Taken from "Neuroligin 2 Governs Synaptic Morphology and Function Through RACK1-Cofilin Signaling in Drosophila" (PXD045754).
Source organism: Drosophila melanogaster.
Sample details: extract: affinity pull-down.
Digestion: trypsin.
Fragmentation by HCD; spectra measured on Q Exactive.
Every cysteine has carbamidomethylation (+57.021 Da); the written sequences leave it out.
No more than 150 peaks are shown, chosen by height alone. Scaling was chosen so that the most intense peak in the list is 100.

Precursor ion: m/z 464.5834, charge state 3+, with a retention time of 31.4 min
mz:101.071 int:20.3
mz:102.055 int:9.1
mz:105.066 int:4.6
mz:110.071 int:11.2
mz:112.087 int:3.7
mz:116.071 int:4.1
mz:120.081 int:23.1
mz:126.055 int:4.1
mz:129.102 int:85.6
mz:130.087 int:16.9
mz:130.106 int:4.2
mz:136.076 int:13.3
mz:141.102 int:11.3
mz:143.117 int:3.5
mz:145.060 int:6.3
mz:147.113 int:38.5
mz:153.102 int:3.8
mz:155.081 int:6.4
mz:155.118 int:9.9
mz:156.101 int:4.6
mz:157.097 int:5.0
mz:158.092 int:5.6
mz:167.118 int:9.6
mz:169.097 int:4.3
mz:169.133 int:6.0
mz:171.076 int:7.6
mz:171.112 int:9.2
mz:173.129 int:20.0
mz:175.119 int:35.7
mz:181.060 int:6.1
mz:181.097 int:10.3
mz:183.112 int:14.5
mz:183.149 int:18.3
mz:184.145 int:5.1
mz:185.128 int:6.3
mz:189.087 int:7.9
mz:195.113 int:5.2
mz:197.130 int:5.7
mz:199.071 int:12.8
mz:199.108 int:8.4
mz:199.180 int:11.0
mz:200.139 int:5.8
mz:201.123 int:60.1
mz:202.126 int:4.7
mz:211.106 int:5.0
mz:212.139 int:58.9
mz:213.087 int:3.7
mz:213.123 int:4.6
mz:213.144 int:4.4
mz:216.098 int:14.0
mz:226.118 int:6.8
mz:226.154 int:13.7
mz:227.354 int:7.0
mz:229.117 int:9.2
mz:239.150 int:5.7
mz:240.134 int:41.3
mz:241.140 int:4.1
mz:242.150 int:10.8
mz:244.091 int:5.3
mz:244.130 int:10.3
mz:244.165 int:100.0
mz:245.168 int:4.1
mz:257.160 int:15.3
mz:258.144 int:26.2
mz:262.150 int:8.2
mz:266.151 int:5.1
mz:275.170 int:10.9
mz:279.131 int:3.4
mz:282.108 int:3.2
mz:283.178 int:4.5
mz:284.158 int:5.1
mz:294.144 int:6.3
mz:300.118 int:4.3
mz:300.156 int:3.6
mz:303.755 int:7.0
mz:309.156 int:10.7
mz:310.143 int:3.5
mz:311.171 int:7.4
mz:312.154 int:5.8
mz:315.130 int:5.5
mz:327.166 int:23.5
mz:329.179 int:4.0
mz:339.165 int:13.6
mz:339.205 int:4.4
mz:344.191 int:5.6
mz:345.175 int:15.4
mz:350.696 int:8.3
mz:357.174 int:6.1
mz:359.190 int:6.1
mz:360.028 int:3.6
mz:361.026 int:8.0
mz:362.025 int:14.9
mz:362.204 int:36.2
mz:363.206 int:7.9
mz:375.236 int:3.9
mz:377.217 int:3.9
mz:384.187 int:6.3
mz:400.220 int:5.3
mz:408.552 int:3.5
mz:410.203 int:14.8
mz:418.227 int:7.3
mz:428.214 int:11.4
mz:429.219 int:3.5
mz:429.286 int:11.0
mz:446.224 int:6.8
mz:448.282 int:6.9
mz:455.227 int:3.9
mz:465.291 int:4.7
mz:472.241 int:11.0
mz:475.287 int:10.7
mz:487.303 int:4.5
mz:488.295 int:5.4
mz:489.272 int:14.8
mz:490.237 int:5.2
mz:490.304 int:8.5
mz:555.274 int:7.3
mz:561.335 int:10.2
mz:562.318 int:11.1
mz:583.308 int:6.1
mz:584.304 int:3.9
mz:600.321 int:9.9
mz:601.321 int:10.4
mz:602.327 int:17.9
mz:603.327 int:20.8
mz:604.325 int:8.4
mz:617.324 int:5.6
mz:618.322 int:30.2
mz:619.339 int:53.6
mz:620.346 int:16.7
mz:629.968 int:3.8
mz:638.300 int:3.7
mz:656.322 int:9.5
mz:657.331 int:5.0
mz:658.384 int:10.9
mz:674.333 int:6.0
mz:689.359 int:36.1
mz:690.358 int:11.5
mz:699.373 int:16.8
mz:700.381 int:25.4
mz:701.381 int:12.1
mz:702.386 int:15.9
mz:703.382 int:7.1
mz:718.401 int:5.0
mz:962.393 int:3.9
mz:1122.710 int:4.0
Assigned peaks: Q immonium = 101.07, y1-H2O = 129.10, y1-NH3 = 130.09, y1-H2O isotope = 130.11, y1 = 147.11, a2 = 201.12, a2 isotope = 202.13, b2-H2O = 211.11, internal VGS-H2O = 226.12, b2 = 229.12, internal VGS = 244.13, y2-H2O = 257.16, y2-NH3 = 258.14, y2 = 275.17, internal LSQ-H2O = 311.17, internal LSQ = 329.18, b3-H2O = 339.21, y3-H2O = 344.19, y3-NH3 = 345.18, y7-H2O 2+ = 350.70, internal TTVG = 359.19, y3 = 362.20, y3 isotope = 363.21, internal KDTT = 446.22, b4 = 472.24, y4 = 475.29, b5-H2O = 555.27, y5 = 562.32, y6-H2O = 601.32, y6 = 619.34, y6 isotope = 620.35, b6-H2O = 656.32, b6-H2O isotope = 657.33, b6 = 674.33, y7 = 718.40
Peptide candidates:
  DIKDTTVGSLSQK, confident, 99%
Elemental formula: C58H102N16O23 | Calculated monoisotopic mass: 1390.7304 Da | Mass error: -1.4 ppm | Matched intensity: 33% | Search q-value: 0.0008 | Protein match: 26S proteasome non-ATPase regulatory subunit 7 (Rpn8, P26270) | Measured neutral mass: 1390.728 Da